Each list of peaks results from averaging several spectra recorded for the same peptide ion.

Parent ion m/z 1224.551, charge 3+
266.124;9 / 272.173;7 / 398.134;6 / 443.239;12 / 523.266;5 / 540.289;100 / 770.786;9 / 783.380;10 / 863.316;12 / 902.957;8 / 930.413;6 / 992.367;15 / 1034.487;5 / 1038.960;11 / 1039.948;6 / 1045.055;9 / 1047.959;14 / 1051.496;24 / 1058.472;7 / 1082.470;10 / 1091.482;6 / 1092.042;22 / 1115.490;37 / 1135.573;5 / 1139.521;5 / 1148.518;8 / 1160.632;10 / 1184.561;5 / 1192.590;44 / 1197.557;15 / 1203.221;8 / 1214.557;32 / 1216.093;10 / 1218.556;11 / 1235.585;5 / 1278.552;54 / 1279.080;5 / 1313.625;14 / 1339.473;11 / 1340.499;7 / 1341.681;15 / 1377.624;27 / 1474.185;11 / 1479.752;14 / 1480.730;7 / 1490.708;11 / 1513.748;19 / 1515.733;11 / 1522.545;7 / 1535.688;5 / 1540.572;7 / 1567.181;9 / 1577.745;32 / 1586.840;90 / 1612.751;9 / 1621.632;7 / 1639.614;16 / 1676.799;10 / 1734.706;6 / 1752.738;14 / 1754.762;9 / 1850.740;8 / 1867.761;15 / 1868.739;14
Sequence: EGNDFYHEMTDSNVIDKVSLVYGQM(ox)NEPPGNR
Confidence in the match: high
Mods: oxidation on M25
Molecular formula: C156H235N43O56S2
Theoretical neutral mass: 3670.6304 Da
Organism: Escherichia coli
What each peak is:
266.124;9 n/a / 272.173;7 n/a / 398.134;6 b4-H2O / 443.239;12 y4 / 523.266;5 y5-NH3 / 540.289;100 y5 / 770.786;9 b13²⁺ / 783.380;10 y7 / 863.316;12 b7 / 902.957;8 y16²⁺ / 930.413;6 y8 / 992.367;15 b8 / 1034.487;5 n/a / 1038.960;11 b18-H2O²⁺ / 1039.948;6 n/a / 1045.055;9 n/a / 1047.959;14 b18²⁺ / 1051.496;24 y10-CH4SO / 1058.472;7 y9 / 1082.470;10 b19-H2O²⁺ / 1091.482;6 b19²⁺ / 1092.042;22 n/a / 1115.490;37 y10 / 1135.573;5 n/a / 1139.521;5 b20-NH3²⁺ / 1148.518;8 n/a / 1160.632;10 n/a / 1184.561;5 n/a / 1192.590;44 n/a / 1197.557;15 b21²⁺ / 1203.221;8 precursor-CH4SO³⁺ / 1214.557;32 y11-CH4SO / 1216.093;10 y22-NH3²⁺ / 1218.556;11 precursor-H2O³⁺ / 1235.585;5 n/a / 1278.552;54 y11 / 1279.080;5 b22²⁺ / 1313.625;14 y12-CH4SO / 1339.473;11 b11 / 1340.499;7 b11 iso1 / 1341.681;15 n/a / 1377.624;27 y12 / 1474.185;11 n/a / 1479.752;14 n/a / 1480.730;7 n/a / 1490.708;11 y13 / 1513.748;19 y14-CH4SO / 1515.733;11 n/a / 1522.545;7 b13-H2O / 1535.688;5 n/a / 1540.572;7 b13 / 1567.181;9 n/a / 1577.745;32 y14 / 1586.840;90 n/a / 1612.751;9 n/a / 1621.632;7 b14-H2O / 1639.614;16 b14 / 1676.799;10 y15 / 1734.706;6 b15-H2O / 1752.738;14 b15 / 1754.762;9 n/a / 1850.740;8 b16-NH3 / 1867.761;15 b16 / 1868.739;14 b16 iso1

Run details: The sample under study is from Escherichia coli. The technique used to fragment the peptides was HCD.